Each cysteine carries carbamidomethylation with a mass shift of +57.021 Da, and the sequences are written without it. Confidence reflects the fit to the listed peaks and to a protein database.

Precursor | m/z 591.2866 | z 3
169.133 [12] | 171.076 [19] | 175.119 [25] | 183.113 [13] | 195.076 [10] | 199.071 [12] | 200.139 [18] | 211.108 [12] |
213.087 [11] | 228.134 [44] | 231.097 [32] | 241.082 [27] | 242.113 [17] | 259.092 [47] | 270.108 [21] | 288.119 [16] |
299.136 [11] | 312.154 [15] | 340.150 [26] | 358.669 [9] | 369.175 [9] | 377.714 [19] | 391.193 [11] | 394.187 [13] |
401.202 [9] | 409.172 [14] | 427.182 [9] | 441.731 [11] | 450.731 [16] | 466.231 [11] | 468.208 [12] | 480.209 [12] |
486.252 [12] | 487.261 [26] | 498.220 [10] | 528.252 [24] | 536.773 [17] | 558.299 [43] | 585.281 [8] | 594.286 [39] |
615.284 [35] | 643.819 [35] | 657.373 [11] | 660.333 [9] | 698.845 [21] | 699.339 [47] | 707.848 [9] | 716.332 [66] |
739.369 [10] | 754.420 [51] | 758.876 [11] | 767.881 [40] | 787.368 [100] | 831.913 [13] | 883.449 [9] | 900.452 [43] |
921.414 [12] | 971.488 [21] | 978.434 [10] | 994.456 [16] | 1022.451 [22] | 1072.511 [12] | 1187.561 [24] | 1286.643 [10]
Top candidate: EEVQVDTALATSHTDR (secure)
Mods: none
Molecular formula: C72H118N22O30
Monoisotopic mass: 1770.8384 Da
Mass error: -0.3 ppm
From protein: Dysbindin (DTNBP1, Q96EV8)
Protein positions: 324-339
Precursor neutral mass: 1770.838 Da
Fragment assignments:
169.133 [12] (?) | 171.076 [19] (?) | 175.119 [25] (y1+) | 183.113 [13] (?) | 195.076 [10] (?) | 199.071 [12] (?) | 200.139 [18] (internal VQ-CO) | 211.108 [12] (?) |
213.087 [11] (?) | 228.134 [44] (internal VQ) | 231.097 [32] (a2+) | 241.082 [27] (b2-H2O+) | 242.113 [17] (?) | 259.092 [47] (b2+) | 270.108 [21] (internal DTA-H2O) | 288.119 [16] (internal DTA) |
299.136 [11] (?) | 312.154 [15] (?) | 340.150 [26] (b3-H2O+) | 358.669 [9] (y6++) | 369.175 [9] (?) | 377.714 [19] (?) | 391.193 [11] (y3+) | 394.187 [13] (y7++) |
401.202 [9] (internal DTAL) | 409.172 [14] (?) | 427.182 [9] (?) | 441.731 [11] (?) | 450.731 [16] (y8++) | 466.231 [11] (?) | 468.208 [12] (b4-H2O+) | 480.209 [12] (?) |
486.252 [12] (y9++) | 487.261 [26] (?) | 498.220 [10] (?) | 528.252 [24] (y4+) | 536.773 [17] (y10++) | 558.299 [43] (?) | 585.281 [8] (?) | 594.286 [39] (y11++) |
615.284 [35] (y5+) | 643.819 [35] (y12++) | 657.373 [11] (?) | 660.333 [9] (?) | 698.845 [21] (y13-H2O++) | 699.339 [47] (y13-NH3++) | 707.848 [9] (y13++) | 716.332 [66] (y6+) |
739.369 [10] (?) | 754.420 [51] (?) | 758.876 [11] (?) | 767.881 [40] (?) | 787.368 [100] (y7+) | 831.913 [13] (?) | 883.449 [9] (?) | 900.452 [43] (y8+) |
921.414 [12] (?) | 971.488 [21] (y9+) | 978.434 [10] (?) | 994.456 [16] (?) | 1022.451 [22] (?) | 1072.511 [12] (?) | 1187.561 [24] (y11+) | 1286.643 [10] (y12+)

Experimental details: The sample material stems from Homo sapiens. These are HCD spectra.